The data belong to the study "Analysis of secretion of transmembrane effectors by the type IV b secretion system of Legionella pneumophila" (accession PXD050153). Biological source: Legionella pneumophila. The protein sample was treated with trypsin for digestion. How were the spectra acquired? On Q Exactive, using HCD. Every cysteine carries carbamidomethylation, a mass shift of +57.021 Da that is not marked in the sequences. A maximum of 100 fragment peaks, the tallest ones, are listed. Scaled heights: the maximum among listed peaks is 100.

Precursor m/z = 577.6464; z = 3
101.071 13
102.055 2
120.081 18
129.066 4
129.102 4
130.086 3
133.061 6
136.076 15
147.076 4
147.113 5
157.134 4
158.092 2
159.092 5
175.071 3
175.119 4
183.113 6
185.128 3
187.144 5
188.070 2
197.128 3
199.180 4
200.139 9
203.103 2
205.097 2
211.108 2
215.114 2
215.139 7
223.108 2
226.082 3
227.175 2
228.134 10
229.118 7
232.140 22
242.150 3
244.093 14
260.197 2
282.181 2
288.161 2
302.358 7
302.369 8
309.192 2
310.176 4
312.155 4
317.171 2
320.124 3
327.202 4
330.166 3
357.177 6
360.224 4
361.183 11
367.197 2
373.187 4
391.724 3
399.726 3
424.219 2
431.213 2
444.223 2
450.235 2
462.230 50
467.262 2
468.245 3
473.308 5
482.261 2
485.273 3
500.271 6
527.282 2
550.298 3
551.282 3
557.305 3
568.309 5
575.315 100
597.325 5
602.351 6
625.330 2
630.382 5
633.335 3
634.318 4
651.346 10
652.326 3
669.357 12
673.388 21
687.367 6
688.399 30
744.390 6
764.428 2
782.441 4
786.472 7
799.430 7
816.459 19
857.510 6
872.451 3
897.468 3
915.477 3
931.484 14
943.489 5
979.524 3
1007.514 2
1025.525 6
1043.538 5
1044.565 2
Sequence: QVVGTTTLDQIITEGR
Reliability: 0.99
Theoretical neutral mass: 1729.9210 Da; Precursor mass error: -2.1 ppm; Intensity explained: 65%; Cleavages seen: 12 of 15; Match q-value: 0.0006; Organism: Legionella pneumophila; Neutral mass: 1729.917 Da; Order not fixed by the main ion series: Q1-V2, G4-T5
Peak identities: a1 at 101.071, Imm-E at 102.055, y1-NH3 at 158.092, y1 at 175.119, internal-TL-CO at 187.144, internal-TL-H2O at 197.128, internal-II-CO at 199.180, a2 at 200.139, internal-TT at 203.103, b2-NH3 at 211.108, y2-NH3 at 215.114, internal-TL at 215.139, y4-NH3(2+) at 223.108, internal-II at 227.175, b2 at 228.134, internal-LD at 229.118, y2 at 232.140, internal-QI at 242.150, internal-DQ at 244.093, y5(2+) at 288.161, b3-H2O at 309.192, b3-NH3 at 310.176, internal-TLD-H2O at 312.155, b3 at 327.202, internal-TLD at 330.166, internal-LDQ at 357.177, y3 at 361.183, b4-NH3 at 367.197, y7-H2O(2+) at 399.726, internal-TTLD at 431.213, y4-H2O at 444.223, y4 at 462.230, b5-H2O at 467.262, b5-NH3 at 468.245, b5 at 485.273, y5-H2O at 557.305, b6-H2O at 568.309, y5 at 575.315, b7-H2O at 669.357, b7 at 687.367, y6 at 688.399, b8-H2O at 782.441, y7-NH3 at 799.430, y7 at 816.459, b9-H2O at 897.468, b9 at 915.477, y8 at 931.484, b10-H2O at 1025.525, b10 at 1043.538, y9 at 1044.565